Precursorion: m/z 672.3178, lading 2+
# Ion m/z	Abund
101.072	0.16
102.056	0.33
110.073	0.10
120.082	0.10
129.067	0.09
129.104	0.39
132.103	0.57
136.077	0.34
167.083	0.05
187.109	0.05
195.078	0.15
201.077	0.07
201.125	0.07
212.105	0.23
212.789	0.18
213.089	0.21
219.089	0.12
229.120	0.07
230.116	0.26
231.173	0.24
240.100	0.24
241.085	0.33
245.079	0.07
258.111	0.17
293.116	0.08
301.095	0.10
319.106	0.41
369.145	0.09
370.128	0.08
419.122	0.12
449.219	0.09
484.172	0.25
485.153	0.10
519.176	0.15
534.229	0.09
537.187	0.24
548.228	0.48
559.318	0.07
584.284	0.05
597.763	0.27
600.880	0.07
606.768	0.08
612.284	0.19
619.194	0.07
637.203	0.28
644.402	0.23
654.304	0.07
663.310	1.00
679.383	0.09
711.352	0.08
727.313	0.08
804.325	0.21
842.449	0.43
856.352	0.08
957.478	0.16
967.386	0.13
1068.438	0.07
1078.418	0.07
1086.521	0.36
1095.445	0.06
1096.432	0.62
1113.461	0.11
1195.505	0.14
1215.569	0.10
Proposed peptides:
1) QEEDYRYEVL (high)
Modified residues: none; Elemental formula: C59H86N14O22; Mass error: +12.6 ppm; Explained intensity: 68%; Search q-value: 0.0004; Source protein: E3 ubiquitin-protein ligase ARIH1 (ARIH1, Q9Y4X5); Organism: Homo sapiens; Observed mass: 1342.621 Da; Stretches of unproven order: R6-E8
Explained peaks:
y1 132.10
y2 231.17
y5 679.38
y6 842.45
y7 957.48
y8 1086.52
y9 1215.57
b2 258.11
b8 1113.46
b9^2 606.77
b2-H2O 240.10
b2-NH3 241.09
b3-H2O 369.15
b3-NH3 370.13
b4-H2O 484.17
b4-NH3 485.15
b6-NH3 804.33
b7-NH3 967.39
b8-H2O 1095.45
b8-NH3 1096.43
b8-H2O^2 548.23
b9-NH3 1195.51
b9-H2O^2 597.76
a1 101.07
a2 230.12
p-H2O^2 663.31
int. EV-CO 201.13
int. EV 229.12
int. ED 245.08
int. YE 293.12
int. RYE 449.22
int. EEDY 537.19
int. YRYE 612.28
immonium E 102.06
immonium Y 136.08

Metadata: The origin of the sample is Homo sapiens. The sample: strain: HAP1; material: cultured cells; extract: HLA class I immunopeptides (W6/32 immunoprecipitation). There was no protease digestion in this experiment. Fragment spectra were generated by HCD and measured on Q Exactive HF.